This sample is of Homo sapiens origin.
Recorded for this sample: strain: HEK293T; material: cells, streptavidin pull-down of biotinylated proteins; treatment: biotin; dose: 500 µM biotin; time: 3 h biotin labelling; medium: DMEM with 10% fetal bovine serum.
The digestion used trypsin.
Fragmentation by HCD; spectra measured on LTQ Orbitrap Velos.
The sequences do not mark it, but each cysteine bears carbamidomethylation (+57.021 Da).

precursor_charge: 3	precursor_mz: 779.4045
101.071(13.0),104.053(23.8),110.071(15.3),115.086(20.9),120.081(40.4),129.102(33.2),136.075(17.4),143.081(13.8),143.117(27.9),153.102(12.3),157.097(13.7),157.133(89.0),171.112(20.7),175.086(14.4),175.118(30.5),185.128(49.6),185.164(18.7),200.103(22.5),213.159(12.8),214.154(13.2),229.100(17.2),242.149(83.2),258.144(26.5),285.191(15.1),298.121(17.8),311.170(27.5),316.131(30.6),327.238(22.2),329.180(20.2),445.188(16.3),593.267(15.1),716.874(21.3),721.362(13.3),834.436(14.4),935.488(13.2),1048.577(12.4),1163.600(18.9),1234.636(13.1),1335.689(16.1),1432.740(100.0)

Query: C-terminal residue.
Arginine, written R.

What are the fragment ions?
104.05 → imm M
120.08 → imm F
143.12 → IG-CO internal
157.13 → a2
171.11 → IG internal
175.12 → y1
185.13 → b2
214.15 → a3
229.10 → PM internal
242.15 → b3
258.14 → GLS internal
298.12 → SPM-H2O internal
316.13 → SPM internal
593.27 → y5
716.87 → y13 2+
721.36 → y6
935.49 → y8
1048.58 → y9
1163.60 → y10
1234.64 → y11
1335.69 → y12
1432.74 → y13

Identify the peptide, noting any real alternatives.
1. AIGLSPMSFPTADLTLKMESAR | confident